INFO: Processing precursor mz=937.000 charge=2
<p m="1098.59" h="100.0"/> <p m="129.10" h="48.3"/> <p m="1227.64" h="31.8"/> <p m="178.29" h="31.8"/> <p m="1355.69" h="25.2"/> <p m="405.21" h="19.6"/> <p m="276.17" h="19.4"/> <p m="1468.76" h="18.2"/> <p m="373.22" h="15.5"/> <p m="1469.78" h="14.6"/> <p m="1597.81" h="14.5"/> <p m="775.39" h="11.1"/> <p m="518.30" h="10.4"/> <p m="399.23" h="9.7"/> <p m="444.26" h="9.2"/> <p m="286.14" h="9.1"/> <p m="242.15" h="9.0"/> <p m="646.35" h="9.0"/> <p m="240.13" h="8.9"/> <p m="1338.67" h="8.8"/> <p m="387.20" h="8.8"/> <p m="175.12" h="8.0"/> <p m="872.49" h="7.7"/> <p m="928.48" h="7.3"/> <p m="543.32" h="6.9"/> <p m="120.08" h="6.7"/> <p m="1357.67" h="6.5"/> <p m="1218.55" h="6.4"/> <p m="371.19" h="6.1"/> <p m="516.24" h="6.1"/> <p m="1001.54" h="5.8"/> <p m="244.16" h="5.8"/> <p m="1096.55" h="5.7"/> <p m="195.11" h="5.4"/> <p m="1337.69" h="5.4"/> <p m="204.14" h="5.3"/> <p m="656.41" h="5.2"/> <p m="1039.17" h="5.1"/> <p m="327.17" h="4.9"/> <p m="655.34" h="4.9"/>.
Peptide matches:
- FKELQEPECIIVAPTR (almost certain, 99%)
Modifications: none; Molecular formula: C84H137N21O25S; Matched intensity: 68%; Cleavages seen: 13 of 15; From protein: ATP-dependent RNA helicase DDX4 (Ddx4, Q61496); Position in protein: 333-348; Protein's organism: Mus musculus; Precursor neutral mass: 1871.985 Da; Order taken from the database: F1-K2, C9-I10
Peak annotations:
immonium F: 120.08
y1: 175.12
internal LQ: 242.15
b2: 276.17
internal ELQ: 371.19
y3: 373.22
b3-H2O: 387.20
b3: 405.21
y4: 444.26
b4: 518.30
y5: 543.32
b5: 646.35
internal PECIIV: 655.34
y6: 656.41
b6: 775.39
y8: 872.49
prec-NH3^2: 928.48
y9: 1001.54
y10: 1098.59
y11: 1227.64
y12-H2O: 1337.69
y12-NH3: 1338.67
y12: 1355.69
y13: 1468.76
b14: 1597.81

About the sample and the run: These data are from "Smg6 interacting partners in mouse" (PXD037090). Material from Mus musculus was analysed. Recorded for this sample: material: chromatoid body from testis; genotype: control (Smg6 floxed, Ngn3-Cre negative); extract: DDX4 immunoprecipitation (chromatoid body isolation). Proteins were proteolysed with trypsin. The fragmentation method was HCD, and the measurements were made on LTQ Orbitrap Elite.